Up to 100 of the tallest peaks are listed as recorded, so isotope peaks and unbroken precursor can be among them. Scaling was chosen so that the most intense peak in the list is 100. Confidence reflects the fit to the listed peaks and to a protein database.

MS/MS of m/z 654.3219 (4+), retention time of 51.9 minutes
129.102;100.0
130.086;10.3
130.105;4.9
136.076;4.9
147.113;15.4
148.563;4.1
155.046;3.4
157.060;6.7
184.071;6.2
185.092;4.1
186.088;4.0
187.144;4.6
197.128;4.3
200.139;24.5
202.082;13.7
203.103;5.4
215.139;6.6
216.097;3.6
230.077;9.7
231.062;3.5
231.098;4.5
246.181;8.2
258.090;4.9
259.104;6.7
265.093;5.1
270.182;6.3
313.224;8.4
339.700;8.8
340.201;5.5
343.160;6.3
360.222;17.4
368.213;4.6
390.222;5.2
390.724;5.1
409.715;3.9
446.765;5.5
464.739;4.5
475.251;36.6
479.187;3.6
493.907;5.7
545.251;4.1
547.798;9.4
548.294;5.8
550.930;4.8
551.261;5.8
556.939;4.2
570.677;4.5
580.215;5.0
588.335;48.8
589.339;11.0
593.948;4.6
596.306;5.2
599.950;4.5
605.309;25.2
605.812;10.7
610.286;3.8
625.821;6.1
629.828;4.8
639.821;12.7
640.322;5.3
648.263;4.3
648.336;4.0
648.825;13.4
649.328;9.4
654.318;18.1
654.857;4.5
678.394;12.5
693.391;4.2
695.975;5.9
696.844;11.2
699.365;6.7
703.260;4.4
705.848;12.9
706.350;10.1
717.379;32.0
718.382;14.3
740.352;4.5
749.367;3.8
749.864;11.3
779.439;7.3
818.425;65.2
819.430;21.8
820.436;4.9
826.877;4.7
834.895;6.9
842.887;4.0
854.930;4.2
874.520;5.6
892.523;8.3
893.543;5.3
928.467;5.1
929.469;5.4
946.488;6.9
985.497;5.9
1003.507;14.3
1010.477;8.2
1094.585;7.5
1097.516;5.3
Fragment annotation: 129.102 -> y1-H2O, 818.425 -> y7, 588.335 -> y5, 475.251 -> y4, 717.379 -> y6, 605.309 -> b11++, 200.139 -> b2, 819.430 -> y7 13C, 654.318 -> precursor++++, 360.222 -> y3, 147.113 -> y1, 1003.507 -> y9, 718.382 -> y6 13C, 202.082 -> int SN, 648.825 -> b12++, 705.848 -> b13++, 639.821 -> b12-H2O++, 678.394 -> b6, 696.844 -> b13-H2O++, 589.339 -> y5 13C, 605.812 -> b11++ 13C, 130.086 -> y1-NH3, 706.350 -> b13++ 13C, 230.077 -> int DN, 547.798 -> b10++, 649.328 -> b12++ 13C, 339.700 -> b6++, 313.224 -> b3, 892.523 -> b8, 246.181 -> y2, 1094.585 -> b10, 779.439 -> b7, 834.895 -> b16++, 946.488 -> y8, 259.104 -> int SNG, 699.365 -> y6-H2O, 215.139 -> int TI, 343.160 -> int IDN, 184.071 -> int SN-H2O, 985.497 -> y9-H2O, 874.520 -> b8-H2O, 340.201 -> b6++ 13C, 446.765 -> b8++, 203.103 -> int TE-CO, 929.469 -> y8-H2O 13C, 640.322 -> b12-H2O++ 13C, 390.222 -> b7++, 596.306 -> b11-H2O++, 928.467 -> y8-H2O, 390.724 -> b7++ 13C, 820.436 -> y7 13C2, 130.105 -> y1-H2O 13C, 187.144 -> int TI-CO, 740.352 -> b14-H2O++, 231.098 -> int TE, 464.739 -> y8-H2O++, 197.128 -> int TI-H2O, 186.088 -> int GQ, 409.715 -> y7++, 749.367 -> b14++, 231.062 -> int DD
First choice: AKLEVHTISDDSNSNGQTEIDNVK
ID confidence: near certain
Theoretical neutral mass: 2613.2518 Da; Backbone bonds with an ion: 19 of 23; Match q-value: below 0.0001; Source protein: Uncharacterized protein LOC113494676 isoform X1 (LOC113494676, A0A7E5VKP1); Location: 88-111; Precursor neutral mass: 2613.258 Da; Residues whose order the peaks leave open: A1-K2, E4-H6, S9-D10

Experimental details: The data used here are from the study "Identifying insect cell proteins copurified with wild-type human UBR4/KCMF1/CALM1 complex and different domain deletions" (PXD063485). Origin (species): Trichoplusia ni. Sample conditions: strain: High Five cells; material: purified recombinant human UBR4/KCMF1/CALM1 complex with copurified insect proteins; extract: HisTrap affinity and size-exclusion purification. The proteins had been digested by trypsin. Measured on Orbitrap Exploris 480 (HCD).